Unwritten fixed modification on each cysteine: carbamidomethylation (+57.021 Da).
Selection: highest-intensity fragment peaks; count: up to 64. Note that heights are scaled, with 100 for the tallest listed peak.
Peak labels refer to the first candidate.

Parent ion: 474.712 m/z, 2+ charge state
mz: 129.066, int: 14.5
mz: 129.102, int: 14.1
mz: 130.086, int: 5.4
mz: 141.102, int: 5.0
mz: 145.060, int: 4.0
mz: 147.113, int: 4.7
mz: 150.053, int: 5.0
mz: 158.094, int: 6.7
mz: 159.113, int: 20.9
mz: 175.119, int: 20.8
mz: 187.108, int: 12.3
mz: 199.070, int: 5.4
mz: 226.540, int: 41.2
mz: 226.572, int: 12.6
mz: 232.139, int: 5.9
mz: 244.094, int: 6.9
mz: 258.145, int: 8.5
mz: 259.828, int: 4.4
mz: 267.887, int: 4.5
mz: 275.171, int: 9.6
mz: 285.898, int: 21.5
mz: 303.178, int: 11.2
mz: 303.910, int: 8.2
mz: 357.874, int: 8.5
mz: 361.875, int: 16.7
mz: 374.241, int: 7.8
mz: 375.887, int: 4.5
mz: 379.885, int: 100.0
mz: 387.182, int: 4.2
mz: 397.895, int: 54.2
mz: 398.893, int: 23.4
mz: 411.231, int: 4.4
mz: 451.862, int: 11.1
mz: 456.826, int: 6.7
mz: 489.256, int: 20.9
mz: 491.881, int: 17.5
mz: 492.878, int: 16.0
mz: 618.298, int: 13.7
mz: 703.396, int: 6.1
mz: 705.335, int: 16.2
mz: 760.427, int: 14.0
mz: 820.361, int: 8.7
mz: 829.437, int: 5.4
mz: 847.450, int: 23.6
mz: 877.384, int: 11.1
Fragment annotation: 489.256 is y4; 175.119 is y1; 705.335 is y6; 129.066 is b2; 618.298 is y5; 303.178 is y3; 877.384 is y8; 820.361 is y7; 244.094 is b3; 158.094 is y1-NH3; 232.139 is y2
Sequence: AGDSEWAGR (confidence 99%)
Chemical formula: C39H57N13O15
Backbone bonds with an ion: 8 of 8
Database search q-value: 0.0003
Observed mass: 947.409 Da
Order taken from the database: none
Looks chimeric with: VSGSELVQK [z=2] - 147.113 is y1; 187.108 is b2; 275.171 is y2; 374.241 is y3; 703.396 is y6; 760.427 is y7; 847.450 is y8

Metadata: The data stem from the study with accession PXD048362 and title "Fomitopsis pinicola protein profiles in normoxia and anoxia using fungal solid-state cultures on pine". Taxon: Fomitopsis pinicola. The digesting enzyme was trypsin. Acquisition was done on Orbitrap Exploris 480.